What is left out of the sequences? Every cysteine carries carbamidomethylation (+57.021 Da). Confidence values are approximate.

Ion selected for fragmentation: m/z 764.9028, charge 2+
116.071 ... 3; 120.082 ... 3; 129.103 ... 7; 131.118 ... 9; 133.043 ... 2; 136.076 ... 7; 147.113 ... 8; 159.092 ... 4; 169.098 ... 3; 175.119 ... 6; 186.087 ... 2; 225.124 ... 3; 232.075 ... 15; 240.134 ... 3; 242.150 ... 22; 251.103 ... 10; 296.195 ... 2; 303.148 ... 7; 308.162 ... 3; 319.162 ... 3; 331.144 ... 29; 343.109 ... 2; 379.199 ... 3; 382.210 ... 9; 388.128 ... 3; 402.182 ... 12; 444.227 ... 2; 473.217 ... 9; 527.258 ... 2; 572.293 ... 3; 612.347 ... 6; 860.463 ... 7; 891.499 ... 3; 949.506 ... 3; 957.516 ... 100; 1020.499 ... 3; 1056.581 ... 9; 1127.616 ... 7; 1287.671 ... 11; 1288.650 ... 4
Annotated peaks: [(175.119, "y1 +R"), (612.347, "y6"), (860.463, "y8 +FT"), (957.516, "y9 +P"), (1056.581, "y10 +V"), (1127.616, "y11 +A"), (242.150, "b2 +LQ"), (402.182, "b3 +C"), (473.217, "b4 +A"), (572.293, "b5 +V"), (225.124, "b2-NH3"), (232.075, "internal CA"), (331.144, "internal CAV"), (120.082, "imm. F"), (133.043, "imm. C(cam)")]
Call: LQCAVPFTPVSGPR
How sure: 0.99
Mods: only the fixed ones
Chemical formula: C68H109N19O19S
Precursor mass error: +2.8 ppm
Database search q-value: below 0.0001
Protein: N-acetyltransferase (Pden_2734, A1B5M4)
Neutral mass: 1527.791 Da

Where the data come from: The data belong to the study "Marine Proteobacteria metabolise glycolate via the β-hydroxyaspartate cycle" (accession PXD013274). Species of origin: Paracoccus denitrificans PD1222. Proteolysis: trypsin. Acquisition was done on Q Exactive.